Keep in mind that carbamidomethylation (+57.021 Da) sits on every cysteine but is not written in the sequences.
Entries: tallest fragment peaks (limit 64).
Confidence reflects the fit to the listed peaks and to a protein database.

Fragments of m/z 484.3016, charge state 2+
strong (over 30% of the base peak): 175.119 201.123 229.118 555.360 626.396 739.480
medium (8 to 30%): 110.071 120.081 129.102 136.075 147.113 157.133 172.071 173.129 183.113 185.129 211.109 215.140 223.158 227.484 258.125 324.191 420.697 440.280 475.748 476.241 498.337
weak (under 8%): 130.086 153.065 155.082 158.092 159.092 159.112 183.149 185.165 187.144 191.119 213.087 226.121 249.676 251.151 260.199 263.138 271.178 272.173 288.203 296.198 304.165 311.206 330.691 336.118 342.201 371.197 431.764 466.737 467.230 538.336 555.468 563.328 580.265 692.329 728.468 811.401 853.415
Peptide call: EVIAGPLLR, almost certain, 99%
Mods: none | Mass error: +2.5 ppm | Backbone bonds with an ion: 6 of 8 | From protein: Nucleoredoxin (NXN, A6QLU8) | Organism: Bos taurus | Neutral mass: 966.589 Da
Assignments:
155.08 → internal GP
157.13 → internal IA-CO
158.09 → y1-NH3
175.12 → y1
185.13 → internal IA
201.12 → a2
211.11 → b2-H2O
229.12 → b2
249.68 → y4^2+
271.18 → y2-NH3
288.20 → y2
324.19 → b3-H2O
342.20 → b3
498.34 → y4
538.34 → y5-NH3
555.36 → y5
626.40 → y6
739.48 → y7

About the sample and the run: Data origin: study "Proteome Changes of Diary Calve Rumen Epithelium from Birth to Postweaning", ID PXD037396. In terms of species, the sample is from Bos taurus. Protease used: trypsin. The spectra come from Q Exactive HF, and fragmentation was by HCD.